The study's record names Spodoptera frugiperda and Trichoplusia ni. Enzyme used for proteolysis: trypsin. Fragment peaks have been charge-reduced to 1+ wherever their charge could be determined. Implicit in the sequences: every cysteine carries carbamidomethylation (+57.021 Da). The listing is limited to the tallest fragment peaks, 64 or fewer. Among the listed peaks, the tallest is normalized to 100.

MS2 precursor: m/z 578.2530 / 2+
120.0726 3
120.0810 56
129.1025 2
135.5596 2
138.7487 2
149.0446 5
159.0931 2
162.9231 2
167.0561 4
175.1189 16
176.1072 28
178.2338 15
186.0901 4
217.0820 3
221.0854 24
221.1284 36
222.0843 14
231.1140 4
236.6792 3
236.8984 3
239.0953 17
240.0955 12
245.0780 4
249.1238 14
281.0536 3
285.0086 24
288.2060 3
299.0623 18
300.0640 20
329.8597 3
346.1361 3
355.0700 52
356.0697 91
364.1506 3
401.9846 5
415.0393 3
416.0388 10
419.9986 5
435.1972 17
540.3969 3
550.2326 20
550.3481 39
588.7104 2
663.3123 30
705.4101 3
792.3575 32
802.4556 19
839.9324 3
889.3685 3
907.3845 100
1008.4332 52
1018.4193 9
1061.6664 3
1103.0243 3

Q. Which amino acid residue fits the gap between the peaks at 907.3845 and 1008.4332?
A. Gap: 101.0487 | Match: threonine (T) | Residue mass: 101.0477

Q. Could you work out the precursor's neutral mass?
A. 1154.491 Da, found by subtracting 1.00728 from the m/z and multiplying the difference by 2.

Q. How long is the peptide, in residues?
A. 9 residues.

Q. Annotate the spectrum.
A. 120.0810 = imm F, 175.1189 = y1, 217.0820 = int(TD), 221.1284 = a2, 231.1140 = b2-H2O, 245.0780 = int(DE), 249.1238 = b2, 364.1506 = b3, 550.2326 = y4, 663.3123 = y5, 792.3575 = y6, 889.3685 = y7-H2O, 907.3845 = y7, 1008.4332 = y8

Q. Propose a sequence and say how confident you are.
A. FTDEIDMER (secure)